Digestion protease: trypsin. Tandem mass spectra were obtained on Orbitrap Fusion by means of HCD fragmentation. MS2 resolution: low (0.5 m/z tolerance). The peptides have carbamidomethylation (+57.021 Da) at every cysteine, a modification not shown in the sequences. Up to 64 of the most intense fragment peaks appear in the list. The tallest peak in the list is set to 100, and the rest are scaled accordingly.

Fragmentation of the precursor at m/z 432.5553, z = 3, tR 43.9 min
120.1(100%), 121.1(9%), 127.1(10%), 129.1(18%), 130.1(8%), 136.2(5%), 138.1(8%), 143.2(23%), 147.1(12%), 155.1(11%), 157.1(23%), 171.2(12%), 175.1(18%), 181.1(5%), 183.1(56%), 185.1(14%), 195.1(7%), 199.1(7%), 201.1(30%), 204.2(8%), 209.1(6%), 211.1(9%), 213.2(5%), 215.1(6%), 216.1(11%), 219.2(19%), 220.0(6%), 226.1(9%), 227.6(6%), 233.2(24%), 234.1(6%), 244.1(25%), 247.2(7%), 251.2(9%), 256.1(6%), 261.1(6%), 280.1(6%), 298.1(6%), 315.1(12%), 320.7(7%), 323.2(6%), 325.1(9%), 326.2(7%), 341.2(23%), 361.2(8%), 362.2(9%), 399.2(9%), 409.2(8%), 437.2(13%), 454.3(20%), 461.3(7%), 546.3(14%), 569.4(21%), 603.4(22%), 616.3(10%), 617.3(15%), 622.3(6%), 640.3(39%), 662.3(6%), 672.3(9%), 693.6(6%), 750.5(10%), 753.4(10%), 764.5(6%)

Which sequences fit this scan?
{"EVNEAIADLHGK": 0.99}

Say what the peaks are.
ion	m/z
y6	640.3
a2	201.1
y3	341.2
y5	569.4
y4	454.3
y1-H2O	129.1
y1	147.1
y3^2	171.2
a3	315.1
y7	753.4
b2-H2O	211.1
b3-H2O	325.1
y2	204.2
y6^2	320.7
y6-H2O	622.3
y3-H2O	323.2

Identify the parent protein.
Enoyl reductase (ER) domain-containing protein (AB1Y20_001102, A0AB34KB08), residues 356 to 367.